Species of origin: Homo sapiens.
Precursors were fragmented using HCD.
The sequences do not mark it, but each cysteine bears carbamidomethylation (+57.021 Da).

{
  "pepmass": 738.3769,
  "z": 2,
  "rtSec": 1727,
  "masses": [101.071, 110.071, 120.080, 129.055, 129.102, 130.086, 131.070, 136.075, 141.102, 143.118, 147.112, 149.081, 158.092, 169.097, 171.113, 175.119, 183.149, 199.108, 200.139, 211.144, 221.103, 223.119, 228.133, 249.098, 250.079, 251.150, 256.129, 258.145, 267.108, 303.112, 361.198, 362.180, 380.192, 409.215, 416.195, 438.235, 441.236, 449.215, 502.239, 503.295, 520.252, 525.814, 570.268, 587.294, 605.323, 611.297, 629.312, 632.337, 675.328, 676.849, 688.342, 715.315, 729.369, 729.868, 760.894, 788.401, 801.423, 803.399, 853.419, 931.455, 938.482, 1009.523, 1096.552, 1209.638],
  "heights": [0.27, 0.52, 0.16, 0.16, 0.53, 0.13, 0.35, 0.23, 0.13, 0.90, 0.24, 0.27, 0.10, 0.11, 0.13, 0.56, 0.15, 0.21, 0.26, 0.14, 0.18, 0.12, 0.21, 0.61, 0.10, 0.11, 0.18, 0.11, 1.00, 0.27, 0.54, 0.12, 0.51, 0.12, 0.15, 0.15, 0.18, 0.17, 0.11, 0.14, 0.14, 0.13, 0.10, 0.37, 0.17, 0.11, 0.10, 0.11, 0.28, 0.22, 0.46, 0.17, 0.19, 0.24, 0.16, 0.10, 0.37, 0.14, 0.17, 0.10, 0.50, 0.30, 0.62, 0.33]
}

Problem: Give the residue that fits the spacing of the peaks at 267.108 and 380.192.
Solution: Observed 113.084, residue mass 113.084, matched to leucine or isoleucine (L/I).

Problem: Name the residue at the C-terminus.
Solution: Arginine (R).

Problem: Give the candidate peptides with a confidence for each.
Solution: EHLSAHITPEWR (confidence 0.90)

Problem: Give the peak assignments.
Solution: 110.071 imm(H); 158.092 y1-NH3; 171.113 int. TP-CO; 175.119 y1; 199.108 int. TP; 249.098 b2-H2O; 251.150 int. HL; 267.108 b2; 361.198 y2; 362.180 b3-H2O; 380.192 b3; 441.236 int. ITPE; 449.215 b4-H2O; 520.252 b5-H2O; 570.268 y4-NH3; 587.294 y4; 605.323 y10^2+; 688.342 y5; 729.369 prec-H2O^2+; 729.868 prec-H2O^2+ isotope; 788.401 b7; 801.423 y6; 938.482 y7; 1009.523 y8; 1096.552 y9; 1209.638 y10

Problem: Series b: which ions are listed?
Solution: b2, b3 and b7.